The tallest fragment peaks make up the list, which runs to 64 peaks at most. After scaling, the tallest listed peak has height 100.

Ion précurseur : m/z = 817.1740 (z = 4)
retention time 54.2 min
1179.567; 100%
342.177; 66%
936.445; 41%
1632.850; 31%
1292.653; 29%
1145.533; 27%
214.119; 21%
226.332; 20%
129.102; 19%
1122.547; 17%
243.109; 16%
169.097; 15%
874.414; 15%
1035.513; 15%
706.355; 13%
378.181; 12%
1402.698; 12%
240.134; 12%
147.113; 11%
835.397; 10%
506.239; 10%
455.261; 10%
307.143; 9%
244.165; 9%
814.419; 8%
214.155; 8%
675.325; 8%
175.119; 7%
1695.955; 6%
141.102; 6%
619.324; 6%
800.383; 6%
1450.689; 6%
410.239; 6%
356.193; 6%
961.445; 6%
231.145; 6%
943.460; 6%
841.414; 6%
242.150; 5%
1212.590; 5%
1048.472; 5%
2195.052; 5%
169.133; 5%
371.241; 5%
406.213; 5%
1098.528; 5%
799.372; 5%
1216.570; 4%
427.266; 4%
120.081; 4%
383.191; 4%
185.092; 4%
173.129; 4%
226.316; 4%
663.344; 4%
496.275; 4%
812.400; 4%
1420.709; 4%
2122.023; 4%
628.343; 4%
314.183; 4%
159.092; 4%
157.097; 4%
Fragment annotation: [(129.102, "y1-H2O+"), (147.113, "y1+"), (244.165, "y2+"), (383.191, "b4+"), (496.275, "b5+"), (841.414, "y17++"), (874.414, "y8+"), (961.445, "y9+"), (1048.472, "y10+"), (1145.533, "y11+"), (1216.570, "y12+")]
Proposed sequence: ADPVLLNNHSNLKPAPTVPAAPSSPDTTSEPK (confidence 90%)
Modifications: none
Chemical formula: C142H229N39O49
Error: +1.3 ppm
Share of listed intensity explained: 15%
Bonds covered: 10 of 31
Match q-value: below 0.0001
Taxon: Rattus norvegicus
Observed mass: 3264.667 Da
Likely interfering peptide: VNQIGSVTESLQAC[+57.0215]K (2+), giving b2+ 214.119, y2+ 307.143, b3+ 342.177, y3+ 378.181, b4+ 455.261, y4+ 506.239, y5+ 619.324, y6+ 706.355, y7+ 835.397, y8+ 936.445, y9+ 1035.513, y10+ 1122.547, y11+ 1179.567, y12+ 1292.653, y13+ 1420.709

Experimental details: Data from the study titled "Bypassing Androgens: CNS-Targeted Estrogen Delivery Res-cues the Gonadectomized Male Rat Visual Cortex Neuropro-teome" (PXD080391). The origin of the sample is Rattus norvegicus. enzyme=trypsin. The mass spectrometer used for acquisition was Orbitrap Exploris 480.